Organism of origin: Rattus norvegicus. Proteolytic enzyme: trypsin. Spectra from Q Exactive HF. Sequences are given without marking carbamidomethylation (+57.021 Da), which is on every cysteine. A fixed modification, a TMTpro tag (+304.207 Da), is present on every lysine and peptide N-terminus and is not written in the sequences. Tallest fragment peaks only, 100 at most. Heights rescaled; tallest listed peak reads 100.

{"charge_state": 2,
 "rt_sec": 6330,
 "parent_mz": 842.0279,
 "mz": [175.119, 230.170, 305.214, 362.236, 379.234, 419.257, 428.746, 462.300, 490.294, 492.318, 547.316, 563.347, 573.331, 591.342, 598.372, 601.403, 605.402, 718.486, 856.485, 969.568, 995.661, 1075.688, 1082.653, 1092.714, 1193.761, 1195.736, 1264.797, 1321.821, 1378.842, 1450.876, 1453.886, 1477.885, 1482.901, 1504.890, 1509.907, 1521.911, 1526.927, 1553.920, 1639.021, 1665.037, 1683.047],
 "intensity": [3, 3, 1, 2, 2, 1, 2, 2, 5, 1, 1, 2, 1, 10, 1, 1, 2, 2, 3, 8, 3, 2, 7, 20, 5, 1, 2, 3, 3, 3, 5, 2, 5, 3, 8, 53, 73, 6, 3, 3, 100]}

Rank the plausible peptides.
GGATPPALLLLLSR
Est. probability: 0.99
Runners-up: none

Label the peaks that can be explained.
175.119 [y1]; 601.403 [y5]; 995.661 [y9]; 1092.714 [y10]; 1193.761 [y11]; 1264.797 [y12]; 1321.821 [y13]; 362.236 [b1]; 419.257 [b2]; 490.294 [b3]; 591.342 [b4]; 856.485 [b7]; 969.568 [b8]; 1082.653 [b9]; 1195.736 [b10]; 1075.688 [y10-NH3]; 573.331 [b4-H2O]; 462.300 [a3]; 563.347 [a4]; 1683.047 [parent]; 379.234 [internal-PPAL]; 492.318 [internal-PPALL]; 605.402 [internal-PPALLL]; 305.214 [cleaved tag]